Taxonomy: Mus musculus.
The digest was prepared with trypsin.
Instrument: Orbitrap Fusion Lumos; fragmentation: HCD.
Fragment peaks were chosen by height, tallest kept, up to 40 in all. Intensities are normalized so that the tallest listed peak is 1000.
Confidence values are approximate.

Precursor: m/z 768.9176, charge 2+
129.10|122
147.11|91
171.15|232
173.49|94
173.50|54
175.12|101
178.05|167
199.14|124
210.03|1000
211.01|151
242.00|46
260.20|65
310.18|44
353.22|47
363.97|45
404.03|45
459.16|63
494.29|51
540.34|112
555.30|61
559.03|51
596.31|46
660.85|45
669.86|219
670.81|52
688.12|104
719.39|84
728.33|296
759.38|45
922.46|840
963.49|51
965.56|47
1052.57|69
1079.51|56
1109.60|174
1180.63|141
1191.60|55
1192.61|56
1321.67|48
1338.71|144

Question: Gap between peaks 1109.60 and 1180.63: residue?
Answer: Subtraction gives 71.03, which matches the residue mass of alanine (A) (71.04).

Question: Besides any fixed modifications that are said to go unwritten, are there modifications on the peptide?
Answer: Modifications to report: none.

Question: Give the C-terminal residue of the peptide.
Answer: Lysine (K)

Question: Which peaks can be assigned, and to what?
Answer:
129.10 → y1-18
147.11 → y1
171.15 → a2
199.14 → b2
260.20 → y2
494.29 → y4
555.30 → y10(2+)
660.85 → y13-18(2+)
669.86 → y13(2+)
719.39 → y14(2+)
1052.57 → y9
1109.60 → y10
1180.63 → y11
1321.67 → y13-17
1338.71 → y13

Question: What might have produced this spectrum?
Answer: VVGTAGSDEKVAYLK
Est. probability: 0.99

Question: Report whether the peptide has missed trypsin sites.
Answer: Yes: after K10 (1 in all).

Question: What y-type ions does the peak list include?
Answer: y1, y2, y4, y9, y10, y11, y13 and y14.